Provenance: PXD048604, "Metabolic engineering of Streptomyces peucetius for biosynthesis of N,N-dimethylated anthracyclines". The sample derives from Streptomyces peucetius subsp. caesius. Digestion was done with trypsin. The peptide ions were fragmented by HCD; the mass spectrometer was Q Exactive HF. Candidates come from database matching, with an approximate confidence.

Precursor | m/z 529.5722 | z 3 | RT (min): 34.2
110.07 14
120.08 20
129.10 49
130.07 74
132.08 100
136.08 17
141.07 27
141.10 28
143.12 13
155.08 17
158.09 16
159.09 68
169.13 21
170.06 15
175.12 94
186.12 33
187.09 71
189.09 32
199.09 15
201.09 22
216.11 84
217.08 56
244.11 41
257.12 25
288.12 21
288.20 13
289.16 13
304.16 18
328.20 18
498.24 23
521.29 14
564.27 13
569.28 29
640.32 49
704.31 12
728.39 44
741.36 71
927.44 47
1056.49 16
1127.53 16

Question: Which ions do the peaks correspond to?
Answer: y1 at 175.12 | y2 at 304.16 | y3 at 498.24 | y4 at 569.28 | y5 at 640.32 | y6 at 741.36 | y7 at 927.44 | y8 at 1056.49 | y9 at 1127.53 | y9^2 at 564.27 | b2 at 244.11 | y1-NH3 at 158.09 | a2 at 216.11 | SE-CO internal at 189.09 | EA internal at 201.09 | SE internal at 217.08 | SEA internal at 288.12 | imm(H) at 110.07 | imm(W) at 159.09

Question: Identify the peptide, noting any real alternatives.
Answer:
- GWSEAEWTAAH[Carbamidomethyl]ER (confidence 90%)

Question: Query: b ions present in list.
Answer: b2.

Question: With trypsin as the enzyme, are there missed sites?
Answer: No missed sites.